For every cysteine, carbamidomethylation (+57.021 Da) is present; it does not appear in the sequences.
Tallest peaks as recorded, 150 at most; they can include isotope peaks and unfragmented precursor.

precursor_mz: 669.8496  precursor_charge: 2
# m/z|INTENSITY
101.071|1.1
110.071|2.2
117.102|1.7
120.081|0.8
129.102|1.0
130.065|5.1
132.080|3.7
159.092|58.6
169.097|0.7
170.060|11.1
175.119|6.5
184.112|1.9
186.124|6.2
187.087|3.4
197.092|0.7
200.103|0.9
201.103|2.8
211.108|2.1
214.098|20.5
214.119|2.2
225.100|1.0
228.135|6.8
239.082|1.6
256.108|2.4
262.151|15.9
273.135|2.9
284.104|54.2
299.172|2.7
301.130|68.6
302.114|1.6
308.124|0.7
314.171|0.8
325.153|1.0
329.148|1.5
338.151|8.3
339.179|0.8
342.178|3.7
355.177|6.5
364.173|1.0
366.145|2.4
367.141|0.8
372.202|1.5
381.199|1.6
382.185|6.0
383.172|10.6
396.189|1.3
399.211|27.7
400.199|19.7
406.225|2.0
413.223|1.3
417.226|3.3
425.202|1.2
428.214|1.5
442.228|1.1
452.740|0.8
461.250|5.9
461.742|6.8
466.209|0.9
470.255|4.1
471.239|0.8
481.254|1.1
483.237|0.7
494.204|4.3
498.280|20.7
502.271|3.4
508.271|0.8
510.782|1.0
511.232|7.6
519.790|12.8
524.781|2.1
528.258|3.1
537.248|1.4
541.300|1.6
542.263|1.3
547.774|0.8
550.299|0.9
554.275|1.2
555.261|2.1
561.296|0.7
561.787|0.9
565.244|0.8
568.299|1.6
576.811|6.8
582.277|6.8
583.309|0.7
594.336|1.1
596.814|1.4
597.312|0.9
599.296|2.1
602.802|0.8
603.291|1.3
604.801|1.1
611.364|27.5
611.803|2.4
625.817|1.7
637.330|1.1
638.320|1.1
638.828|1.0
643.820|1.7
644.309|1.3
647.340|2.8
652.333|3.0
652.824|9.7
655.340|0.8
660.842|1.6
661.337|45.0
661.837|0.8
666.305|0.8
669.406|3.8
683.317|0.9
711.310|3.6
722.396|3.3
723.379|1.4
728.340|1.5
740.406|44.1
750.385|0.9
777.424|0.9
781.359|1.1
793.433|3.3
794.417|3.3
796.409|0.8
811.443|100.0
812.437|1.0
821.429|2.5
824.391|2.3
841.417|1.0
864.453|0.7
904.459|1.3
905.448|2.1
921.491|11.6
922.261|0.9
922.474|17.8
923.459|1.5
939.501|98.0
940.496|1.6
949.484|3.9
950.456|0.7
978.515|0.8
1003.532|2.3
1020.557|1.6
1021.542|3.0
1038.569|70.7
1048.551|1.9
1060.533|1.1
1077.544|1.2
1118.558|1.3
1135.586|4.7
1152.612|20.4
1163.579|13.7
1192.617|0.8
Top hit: WNVQAELVHSR [near certain]
Elemental formula: C59H91N19O17
Mass error: +0.5 ppm
Share of listed intensity explained: 81%
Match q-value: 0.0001
Protein: Chlorophyll a-b binding protein, chloroplastic (lhaB, Q41038)
Location: 101-111
Species: Pisum sativum
Neutral mass: 1337.685 Da
Order not shown by the fragments: none
Peak assignments: imm(Q) at 101.071, imm(H) at 110.071, imm(W) at 159.092, y1 at 175.119, NV-CO internal at 186.124, QA internal at 200.103, NV internal at 214.119, HS internal at 225.100, VQ internal at 228.135, y2 at 262.151, a2 at 273.135, b2-NH3 at 284.104, VQA internal at 299.172, b2 at 301.130, AEL internal at 314.171, QAE internal at 329.148, NVQ internal at 342.178, a3 at 372.202, y3-H2O at 381.199, b3-H2O at 382.185, b3-NH3 at 383.172, y3 at 399.211, b3 at 400.199, y7++ at 406.225, VQAE internal at 428.214, QAEL internal at 442.228, y8-H2O++ at 461.250, y8-NH3++ at 461.742, y8++ at 470.255, y4-NH3 at 481.254, y4 at 498.280, y9-H2O++ at 510.782, b4-NH3 at 511.232, y9++ at 519.790, b4 at 528.258, y10-NH3++ at 568.299, y10++ at 576.811, y5-NH3 at 594.336, b5 at 599.296, y5 at 611.364, precursor-H2O++ at 660.842, precursor-NH3++ at 661.337, precursor-NH3++ isotope at 661.837, b6-NH3 at 711.310, y6-H2O at 722.396, y6-NH3 at 723.379, b6 at 728.340, y6 at 740.406, y7-H2O at 793.433, y7-NH3 at 794.417, y7 at 811.443, b7-NH3 at 824.391, b7 at 841.417, y8-H2O at 921.491, b8-H2O at 922.474, b8-NH3 at 923.459, y8 at 939.501, y9-H2O at 1020.557, y9-NH3 at 1021.542, y9 at 1038.569, b9 at 1077.544, y10-NH3 at 1135.586, y10 at 1152.612

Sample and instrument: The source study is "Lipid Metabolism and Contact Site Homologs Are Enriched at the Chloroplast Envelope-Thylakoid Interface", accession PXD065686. The sample originates from Lathyrus oleraceus. Conditions of this sample: material: chloroplast membrane fraction; extract: sucrose gradient membrane fraction, in-gel tryptic digest. enzyme=trypsin. The instrument in this experiment was Orbitrap Eclipse.